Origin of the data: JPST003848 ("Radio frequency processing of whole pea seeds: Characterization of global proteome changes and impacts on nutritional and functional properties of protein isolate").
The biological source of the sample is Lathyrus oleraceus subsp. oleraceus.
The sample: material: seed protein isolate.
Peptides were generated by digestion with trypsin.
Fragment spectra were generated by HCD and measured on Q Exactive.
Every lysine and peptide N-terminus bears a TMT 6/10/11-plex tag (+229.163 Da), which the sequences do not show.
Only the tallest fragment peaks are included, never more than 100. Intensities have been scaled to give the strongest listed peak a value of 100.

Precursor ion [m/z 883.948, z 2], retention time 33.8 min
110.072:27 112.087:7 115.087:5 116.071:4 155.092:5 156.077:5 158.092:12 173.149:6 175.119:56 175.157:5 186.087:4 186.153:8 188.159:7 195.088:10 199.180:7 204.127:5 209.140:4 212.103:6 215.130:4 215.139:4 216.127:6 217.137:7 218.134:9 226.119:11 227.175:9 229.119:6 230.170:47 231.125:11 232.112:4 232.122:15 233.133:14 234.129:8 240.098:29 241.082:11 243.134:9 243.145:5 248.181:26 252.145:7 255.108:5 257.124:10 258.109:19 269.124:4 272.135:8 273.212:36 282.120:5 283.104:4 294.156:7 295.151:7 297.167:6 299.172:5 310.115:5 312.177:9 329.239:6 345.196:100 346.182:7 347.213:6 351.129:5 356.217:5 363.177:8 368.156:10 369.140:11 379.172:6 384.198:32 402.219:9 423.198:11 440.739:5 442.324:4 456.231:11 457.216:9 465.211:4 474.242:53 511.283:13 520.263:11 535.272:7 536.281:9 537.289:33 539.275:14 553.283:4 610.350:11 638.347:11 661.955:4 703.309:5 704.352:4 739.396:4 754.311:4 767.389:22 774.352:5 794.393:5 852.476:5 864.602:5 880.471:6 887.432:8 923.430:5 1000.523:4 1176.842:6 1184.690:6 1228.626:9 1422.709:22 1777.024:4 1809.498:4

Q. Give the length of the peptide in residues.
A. 14 residues.

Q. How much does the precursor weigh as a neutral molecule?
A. Using (m/z − 1.00728) × 2, the mass is 1765.881 Da.

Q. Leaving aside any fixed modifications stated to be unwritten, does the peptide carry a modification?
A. Yes, it carries deamidation on N1.

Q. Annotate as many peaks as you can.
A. Imm-H (110.072); Imm-R-NH3 (112.087); y1-NH3 (158.092); y1 (175.119); intact tag (230.170); y2-NH3 (272.135); GHV internal (294.156); IAN internal (299.172); b1 (345.196); y3 (346.182); EII internal (356.217); b2 (402.219); GHVE internal (423.198); y4-H2O (456.231); y4-NH3 (457.216); y4 (474.242); a3 (511.283); b3 (539.275); a4 (610.350); b4 (638.347); y6 (703.309); a5 (739.396); b5 (767.389); y7 (774.352); a6 (852.476); b6 (880.471); y8 (887.432); y9 (1000.523); y11 (1228.626); y13 (1422.709)

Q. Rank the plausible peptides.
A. N[+0.9840]GHVEIIANDQGNR
Match probability: 90%

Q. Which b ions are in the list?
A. b1, b2, b3, b4, b5 and b6.

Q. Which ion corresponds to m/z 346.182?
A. m/z 346.182, ion y3, the last 3 residues (GNR), charge 1+.

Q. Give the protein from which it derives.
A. Luminal-binding protein 4 (KIW84_070677, A0A9D4ZUW7, Pisum sativum), residues 114 to 127 (other genes whose proteins hold it: 1).